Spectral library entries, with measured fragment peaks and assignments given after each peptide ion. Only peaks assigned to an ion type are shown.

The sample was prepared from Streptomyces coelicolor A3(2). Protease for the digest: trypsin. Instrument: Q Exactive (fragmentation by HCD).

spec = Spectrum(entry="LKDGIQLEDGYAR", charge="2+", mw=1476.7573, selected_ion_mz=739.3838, moz=np.array([466.240, 175.118, 1236.565, 951.441, 1121.548, 823.389, 934.410, 101.071, 710.304, 933.429, 136.075, 357.210]), y=np.array([100, 65, 63, 52, 46, 22, 19, 19, 19, 17, 16, 11]), ann=["y4", "y1", "y11", "y8", "y10", "y7", "y8-NH3", "imm(Q)", "y6", "y8-H2O", "imm(Y)", "b3"])
Certainty: 98%

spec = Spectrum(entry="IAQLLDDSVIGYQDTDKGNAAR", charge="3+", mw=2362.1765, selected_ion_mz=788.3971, moz=np.array([313.185, 101.070, 616.354, 175.117, 185.127, 136.075, 1075.501, 1295.578, 704.841, 157.132, 488.251, 300.079, 648.296, 832.416, 947.441, 969.455, 318.091, 1408.671, 158.091, 1238.551, 344.144]), y=np.array([100, 82, 55, 46, 42, 40, 40, 39, 37, 35, 34, 32, 31, 30, 16, 16, 15, 13, 13, 10, 9]), ann=["b3", "imm(Q)", "y6", "y1", "b2", "imm(Y)", "y10", "y12", "y13^2", "a2", "y5", "int. DDS-H2O", "y12^2", "y8", "y9", "y18^2", "int. DDS", "y13", "y1-NH3", "y11", "int. LDD"])
Certainty: 99%

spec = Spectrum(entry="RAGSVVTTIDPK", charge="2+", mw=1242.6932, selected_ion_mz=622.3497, moz=np.array([244.163, 1000.534, 129.101, 147.112, 226.154, 130.085, 983.498, 772.418, 471.263, 885.510, 653.370, 570.331, 443.271, 112.087, 101.107]), y=np.array([100, 78, 69, 32, 19, 16, 13, 8, 4, 4, 3, 3, 3, 3, 3]), ann=["y2", "b10", "y1-H2O", "y1", "y2-H2O", "y1-NH3", "b10-NH3", "b8", "b5", "b9", "b7-H2O", "b6", "a5", "imm(R-NH3)", "imm(K)"])
Certainty: 99%

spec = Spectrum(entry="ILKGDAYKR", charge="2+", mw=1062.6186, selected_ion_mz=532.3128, moz=np.array([709.357, 837.450, 537.310, 419.229, 199.179, 175.118, 475.771, 410.716, 950.535, 242.184, 652.336, 136.075, 227.174, 820.424, 286.185, 692.331, 466.273, 303.210, 158.091, 244.091, 301.147, 520.284, 355.186, 292.163, 635.312, 410.223, 186.122, 819.433, 269.158]), y=np.array([100, 68, 51, 41, 41, 39, 14, 14, 11, 10, 9, 9, 7, 6, 5, 5, 5, 4, 4, 3, 3, 3, 3, 3, 3, 2, 2, 2, 2]), ann=["y6", "y7", "y4", "y7^2", "a2", "y1", "y8^2", "y7-NH3^2", "y8", "int. LK", "y5", "imm(Y)", "b2", "y7-NH3", "y2-NH3", "y6-NH3", "y3", "y2", "y1-NH3", "int. GDA", "int. KGD", "y4-NH3", "y6^2", "int. YK", "y5-NH3", "y7-H2O^2", "int. KG", "y7-H2O", "y4^2"])
Certainty: 99%